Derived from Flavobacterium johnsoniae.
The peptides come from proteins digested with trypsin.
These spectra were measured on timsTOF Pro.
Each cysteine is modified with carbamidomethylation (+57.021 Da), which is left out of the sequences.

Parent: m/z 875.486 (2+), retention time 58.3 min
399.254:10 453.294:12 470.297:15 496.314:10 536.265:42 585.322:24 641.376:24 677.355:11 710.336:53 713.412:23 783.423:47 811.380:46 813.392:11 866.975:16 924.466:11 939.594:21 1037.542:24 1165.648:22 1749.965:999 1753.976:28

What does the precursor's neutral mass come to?
It comes to 1748.957 Da, via (m/z − 1.00728) × 2.

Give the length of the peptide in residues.
The peptide is 16 residues long.

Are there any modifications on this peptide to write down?
Modifications to report: none.

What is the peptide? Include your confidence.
{"ALLTADKIITSSPYEK": "99%"}

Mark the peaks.
399.25,b4
470.30,b5
536.27,y4
585.32,b6
710.34,y6
713.41,b7
783.42,y14++
811.38,y7
866.98,parent-NH3++
924.47,y8
939.59,b9
1037.54,y9
1165.65,y10
1749.97,parent

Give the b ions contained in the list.
b4, b5, b6, b7 and b9.

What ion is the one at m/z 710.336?
At m/z 710.336: y6, corresponding to the last 6 residues (SSPYEK), charge 1+.

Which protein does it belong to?
Xylose isomerase (xylA, A0A1J7CRB4), residues 371 to 386.